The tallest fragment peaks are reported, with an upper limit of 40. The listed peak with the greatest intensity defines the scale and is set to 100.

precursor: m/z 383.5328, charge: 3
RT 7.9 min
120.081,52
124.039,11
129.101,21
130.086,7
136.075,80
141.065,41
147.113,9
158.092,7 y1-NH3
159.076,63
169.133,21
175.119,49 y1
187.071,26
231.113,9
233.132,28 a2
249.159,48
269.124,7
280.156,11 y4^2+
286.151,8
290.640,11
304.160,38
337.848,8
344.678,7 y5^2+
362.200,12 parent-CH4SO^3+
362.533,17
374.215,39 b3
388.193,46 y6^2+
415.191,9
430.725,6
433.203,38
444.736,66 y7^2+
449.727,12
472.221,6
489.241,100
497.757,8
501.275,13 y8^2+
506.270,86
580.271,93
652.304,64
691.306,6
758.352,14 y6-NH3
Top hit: M[Oxidation]IISENNRR (0.99)
Calculated monoisotopic mass: 1147.5768 Da
Mass error: -0.2 ppm
Share of listed intensity explained: 24%
Cleavages seen: 6 of 8
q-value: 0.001
Precursor neutral mass: 1147.577 Da
Order not fixed by the main ion series: N6-R8

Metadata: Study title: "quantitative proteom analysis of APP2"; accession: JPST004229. Species: Arabidopsis thaliana. Digestion protease: trypsin. Tandem mass spectra were obtained on Orbitrap Exploris 480 by means of HCD fragmentation.